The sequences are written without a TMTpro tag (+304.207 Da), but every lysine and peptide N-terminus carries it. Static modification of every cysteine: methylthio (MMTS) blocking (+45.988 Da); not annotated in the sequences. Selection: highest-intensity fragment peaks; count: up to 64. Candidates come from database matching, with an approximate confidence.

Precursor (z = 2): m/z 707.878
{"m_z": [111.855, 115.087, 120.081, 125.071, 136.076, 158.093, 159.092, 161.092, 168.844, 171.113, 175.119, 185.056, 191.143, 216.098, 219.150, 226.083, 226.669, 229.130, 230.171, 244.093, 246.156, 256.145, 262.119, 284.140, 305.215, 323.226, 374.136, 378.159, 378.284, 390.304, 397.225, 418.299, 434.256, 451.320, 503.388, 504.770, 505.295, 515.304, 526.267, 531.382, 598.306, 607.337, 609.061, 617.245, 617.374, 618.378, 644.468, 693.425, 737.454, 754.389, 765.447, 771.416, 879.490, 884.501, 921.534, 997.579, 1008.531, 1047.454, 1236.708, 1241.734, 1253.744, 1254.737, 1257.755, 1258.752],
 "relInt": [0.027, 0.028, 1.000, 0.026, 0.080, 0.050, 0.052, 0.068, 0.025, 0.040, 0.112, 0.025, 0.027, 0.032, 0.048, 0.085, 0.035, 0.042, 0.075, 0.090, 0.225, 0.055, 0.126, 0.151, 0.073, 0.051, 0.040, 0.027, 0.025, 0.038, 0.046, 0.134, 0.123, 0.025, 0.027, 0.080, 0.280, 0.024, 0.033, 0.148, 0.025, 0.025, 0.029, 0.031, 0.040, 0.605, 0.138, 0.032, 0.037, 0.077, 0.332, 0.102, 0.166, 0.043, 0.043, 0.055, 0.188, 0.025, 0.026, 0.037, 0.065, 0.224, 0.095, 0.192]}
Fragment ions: 120.081 is imm. F, 161.092 is y2, 171.113 is internal-VA, 216.098 is internal-NE-CO, 226.083 is internal-NE-H2O, 244.093 is internal-NE, 262.119 is internal-FN, 305.215 is cleaved tag, 434.256 is b1, 505.295 is b2, 618.378 is b3, 737.454 is a4, 765.447 is b4, 879.490 is b5, 1008.531 is b6
Match: EALFNEFVAA
ID confidence: very high, 99%
Modified residues: only the fixed ones
Calculated mass: 1413.7465 Da
Share of listed intensity explained: 51%
Bonds covered: 7 of 9
From protein: Transcription elongation regulator 1 (TCERG1, O14776)
Position in protein: 770-779
Protein's organism: Homo sapiens

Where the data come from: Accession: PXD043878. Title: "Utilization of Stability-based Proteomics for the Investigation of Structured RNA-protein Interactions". The sample under study is from Homo sapiens. The sample: strain: LNCaP; material: nuclear lysate. For digestion, trypsin was used. Setup: Orbitrap Exploris 480, HCD.